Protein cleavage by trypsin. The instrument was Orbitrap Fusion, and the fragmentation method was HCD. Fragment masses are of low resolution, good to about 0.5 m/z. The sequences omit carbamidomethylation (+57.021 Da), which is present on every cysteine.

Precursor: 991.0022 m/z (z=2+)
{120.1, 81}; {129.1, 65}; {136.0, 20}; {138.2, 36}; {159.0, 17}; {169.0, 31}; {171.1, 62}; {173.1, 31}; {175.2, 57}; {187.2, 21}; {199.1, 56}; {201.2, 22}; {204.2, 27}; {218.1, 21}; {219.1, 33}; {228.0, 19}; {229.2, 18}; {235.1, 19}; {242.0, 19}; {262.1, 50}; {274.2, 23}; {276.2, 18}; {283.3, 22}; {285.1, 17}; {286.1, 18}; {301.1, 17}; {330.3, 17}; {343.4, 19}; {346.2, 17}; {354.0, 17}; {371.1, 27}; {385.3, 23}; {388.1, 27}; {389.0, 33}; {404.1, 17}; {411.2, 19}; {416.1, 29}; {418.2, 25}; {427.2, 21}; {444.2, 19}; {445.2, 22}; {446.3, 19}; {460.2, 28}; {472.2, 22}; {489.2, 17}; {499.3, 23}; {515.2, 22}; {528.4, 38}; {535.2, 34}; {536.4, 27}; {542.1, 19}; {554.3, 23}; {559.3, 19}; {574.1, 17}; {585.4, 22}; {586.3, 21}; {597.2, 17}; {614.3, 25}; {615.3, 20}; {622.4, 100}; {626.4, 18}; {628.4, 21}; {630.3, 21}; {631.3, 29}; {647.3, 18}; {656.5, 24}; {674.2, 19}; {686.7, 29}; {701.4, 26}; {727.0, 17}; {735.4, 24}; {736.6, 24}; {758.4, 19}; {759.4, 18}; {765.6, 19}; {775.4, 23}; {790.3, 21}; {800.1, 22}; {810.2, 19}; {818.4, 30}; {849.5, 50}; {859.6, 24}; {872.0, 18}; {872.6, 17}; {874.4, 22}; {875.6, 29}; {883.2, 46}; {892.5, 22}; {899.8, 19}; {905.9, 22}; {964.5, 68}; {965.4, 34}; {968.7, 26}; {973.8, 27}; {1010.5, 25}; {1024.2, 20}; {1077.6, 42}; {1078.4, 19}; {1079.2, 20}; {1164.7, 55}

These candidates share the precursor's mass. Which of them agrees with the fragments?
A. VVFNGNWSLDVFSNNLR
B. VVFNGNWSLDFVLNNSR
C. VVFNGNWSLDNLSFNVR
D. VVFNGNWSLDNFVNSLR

C, VVFNGNWSLDNLSFNVR.

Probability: 99%
Interpreted peaks: 120.1: Imm-F; 159.0: Imm-W; 171.1: a2+; 175.2: y1+; 199.1: b2+; 274.2: y2+; 346.2: b3+; 388.1: y3+; 460.2: b4+; 499.3: b5-H2O+; 535.2: y4+; 614.3: b6-NH3+; 622.4: y5+; 631.3: b6+; 735.4: y6+; 818.4: y14++; 849.5: y7+; 964.5: y8+; 965.4: y8+ isotope; 1077.6: y9+; 1078.4: y9+ isotope; 1164.7: y10+